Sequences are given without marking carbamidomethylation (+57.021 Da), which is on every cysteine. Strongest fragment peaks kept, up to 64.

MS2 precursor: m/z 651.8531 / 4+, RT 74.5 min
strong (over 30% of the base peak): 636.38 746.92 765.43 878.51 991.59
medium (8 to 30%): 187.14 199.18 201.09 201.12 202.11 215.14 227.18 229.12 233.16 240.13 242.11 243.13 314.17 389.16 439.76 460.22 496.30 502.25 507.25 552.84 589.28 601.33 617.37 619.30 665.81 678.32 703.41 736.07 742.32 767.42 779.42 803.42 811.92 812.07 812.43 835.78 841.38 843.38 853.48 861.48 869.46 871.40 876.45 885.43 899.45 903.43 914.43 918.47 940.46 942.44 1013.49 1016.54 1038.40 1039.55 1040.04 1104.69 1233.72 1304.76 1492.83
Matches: {"VAVEKDQENVSTAELLLEGYLKR": "99%"}
Mods: none | Theoretical neutral mass: 2603.3806 Da | Error: +1.0 ppm | Cleavages seen: 14 of 22 | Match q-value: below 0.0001 | Organism: Ectocarpus siliculosus | Observed mass: 2603.383 Da
Fragment matches: y5 = 636.38, y6 = 765.43, y7 = 878.51, y7²⁺ = 439.76, y8 = 991.59, y8²⁺ = 496.30, y9 = 1104.69, y9²⁺ = 552.84, y10 = 1233.72, y10²⁺ = 617.37, y11 = 1304.76, y12²⁺ = 703.41, y13 = 1492.83, y13²⁺ = 746.92, y15²⁺ = 853.48, y18²⁺ = 1039.55, y19³⁺ = 736.07, y22³⁺ = 835.78, b8 = 899.45, b9 = 1013.49, b9²⁺ = 507.25, y7-NH3 = 861.48, int. LL-CO = 199.18, int. AE = 201.09, int. VE-CO = 201.12, int. EL-CO = 215.14, int. LL = 227.18, int. VE = 229.12, int. EL = 243.13, int. AEL = 314.17, int. STAE = 389.16

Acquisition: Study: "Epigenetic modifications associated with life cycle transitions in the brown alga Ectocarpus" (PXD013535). Taxonomy: Ectocarpus siliculosus. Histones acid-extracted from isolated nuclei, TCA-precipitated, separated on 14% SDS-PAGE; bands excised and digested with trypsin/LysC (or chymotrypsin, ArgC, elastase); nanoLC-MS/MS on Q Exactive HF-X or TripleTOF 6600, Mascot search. Sample conditions: strain: Ec32; material: histones from isolated nuclei; extract: acid-extracted histones, SDS-PAGE gel band, protease digest. Digestion: trypsin. MS instrument: Q Exactive HF-X | fragmentation: HCD.